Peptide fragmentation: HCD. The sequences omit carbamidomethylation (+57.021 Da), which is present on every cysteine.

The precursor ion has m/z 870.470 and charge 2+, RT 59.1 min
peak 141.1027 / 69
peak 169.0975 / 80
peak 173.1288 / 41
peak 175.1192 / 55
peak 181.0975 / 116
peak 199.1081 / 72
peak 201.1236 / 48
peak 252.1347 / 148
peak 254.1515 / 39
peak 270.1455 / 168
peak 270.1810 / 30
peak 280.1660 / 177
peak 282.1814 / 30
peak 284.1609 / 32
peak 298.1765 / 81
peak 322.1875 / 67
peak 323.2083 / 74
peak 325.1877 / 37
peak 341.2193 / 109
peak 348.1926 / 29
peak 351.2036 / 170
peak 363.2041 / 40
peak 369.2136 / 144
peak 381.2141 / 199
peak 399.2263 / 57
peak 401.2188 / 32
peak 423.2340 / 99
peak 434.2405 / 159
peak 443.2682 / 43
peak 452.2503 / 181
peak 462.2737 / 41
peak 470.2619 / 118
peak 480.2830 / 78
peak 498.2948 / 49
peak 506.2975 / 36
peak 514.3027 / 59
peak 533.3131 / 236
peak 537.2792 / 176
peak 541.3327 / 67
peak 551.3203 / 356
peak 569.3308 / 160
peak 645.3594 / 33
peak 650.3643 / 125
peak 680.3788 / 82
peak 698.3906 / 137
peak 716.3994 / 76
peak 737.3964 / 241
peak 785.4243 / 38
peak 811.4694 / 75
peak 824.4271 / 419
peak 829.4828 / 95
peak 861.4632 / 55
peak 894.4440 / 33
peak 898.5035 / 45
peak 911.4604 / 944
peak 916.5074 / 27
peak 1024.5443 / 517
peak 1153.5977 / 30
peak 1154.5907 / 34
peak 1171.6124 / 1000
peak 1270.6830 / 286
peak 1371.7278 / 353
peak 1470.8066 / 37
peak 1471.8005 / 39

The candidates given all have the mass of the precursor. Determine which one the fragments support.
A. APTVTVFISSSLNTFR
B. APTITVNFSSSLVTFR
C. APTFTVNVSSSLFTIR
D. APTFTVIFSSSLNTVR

APTVTVFISSSLNTFR, choice A. Tally of matched b and y ions: 21 for A, 6 for B, 4 for C and 4 for D.

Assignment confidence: 0.99
Matched peaks: 141.10 a2 | 169.10 b2 | 173.13 internal TV-28 | 175.12 y1 | 181.10 internal PT-18 | 199.11 internal PT | 201.12 internal TV | 252.13 b3-18 | 270.15 b3 | 280.17 internal PTV-18 | 298.18 internal PTV | 322.19 y2 | 341.22 a4 | 348.19 internal TVF | 351.20 b4-18 | 369.21 b4 | 399.23 internal PTVT | 423.23 y3 | 452.25 b5-18 | 470.26 b5 | 498.29 internal PTVTV | 537.28 y4 | 541.33 a6 | 551.32 b6-18 | 569.33 b6 | 645.36 internal PTVTVF | 650.36 y5 | 698.39 b7-18 | 716.40 b7 | 737.40 y6 | 811.47 b8-18 | 824.43 y7 | 829.48 b8 | 861.46 precursor-18(2+) | 898.50 b9-18 | 911.46 y8 | 916.51 b9 | 1024.54 y9 | 1153.60 y10-18 | 1154.59 y10-17 | 1171.61 y10 | 1270.68 y11 | 1371.73 y12 | 1470.81 y13 | 1471.80 y13+i